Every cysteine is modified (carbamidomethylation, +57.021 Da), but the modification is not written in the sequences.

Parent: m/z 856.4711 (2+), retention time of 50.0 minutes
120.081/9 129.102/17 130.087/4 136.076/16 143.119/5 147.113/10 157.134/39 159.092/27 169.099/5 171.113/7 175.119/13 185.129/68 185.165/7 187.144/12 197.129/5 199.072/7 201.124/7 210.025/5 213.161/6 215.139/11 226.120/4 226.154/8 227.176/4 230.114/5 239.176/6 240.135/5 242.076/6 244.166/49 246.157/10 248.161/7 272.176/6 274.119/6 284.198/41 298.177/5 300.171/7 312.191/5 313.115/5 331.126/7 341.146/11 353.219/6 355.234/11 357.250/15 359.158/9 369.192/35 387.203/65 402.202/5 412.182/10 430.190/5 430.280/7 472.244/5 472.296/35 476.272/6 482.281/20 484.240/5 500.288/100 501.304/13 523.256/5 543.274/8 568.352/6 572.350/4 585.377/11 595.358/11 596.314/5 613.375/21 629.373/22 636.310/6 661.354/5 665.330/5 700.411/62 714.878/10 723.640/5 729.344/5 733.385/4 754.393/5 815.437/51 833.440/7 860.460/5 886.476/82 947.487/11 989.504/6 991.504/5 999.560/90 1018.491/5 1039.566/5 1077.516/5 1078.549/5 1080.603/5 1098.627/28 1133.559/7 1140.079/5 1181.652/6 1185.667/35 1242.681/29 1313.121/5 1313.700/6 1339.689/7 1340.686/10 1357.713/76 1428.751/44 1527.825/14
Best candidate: AIVAN[+0.9840]GSVLADAGAAAIAR
Confidence: very high
Modifications: deamidation on N5; Chemical formula: C73H126N22O25; Monoisotopic mass: 1710.9264 Da; Share of listed intensity explained: 56%; Cleavages seen: 15 of 18; From protein: Translation initiation factor eIF2B subunit beta (FUG_LOCUS34984, A0A2H3FF45)
Peak annotations: 500.288 y11++ | 999.560 y11+ | 886.476 y10+ | 1357.713 y15+ | 185.129 b2+ | 700.411 y8+ | 815.437 y9+ | 1428.751 y16+ | 284.198 b3+ | 157.134 a2+ | 1185.667 y13+ | 1242.681 y14+ | 1098.627 y12+ | 629.373 y7+ | 1527.825 y17+ | 175.119 y1+ | 355.234 b4+ | 246.157 y2+ | 714.878 y16++ | 1340.686 y15-NH3+ | 359.158 int(N[+0.9840]GSV) | 1339.689 y15-H2O+ | 171.113 int(VA) | 331.126 int(AN[+0.9840]GS) | 430.280 y4+ | 185.165 int(IV-CO) | 213.161 int(IV) | 143.119 int(VA-CO) | 572.350 y6+

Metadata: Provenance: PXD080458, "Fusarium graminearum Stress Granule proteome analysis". Sample organism: Fusarium graminearum. The sample: extract: stress granule-enriched fraction. Proteins were digested with trypsin. The instrument was Q Exactive.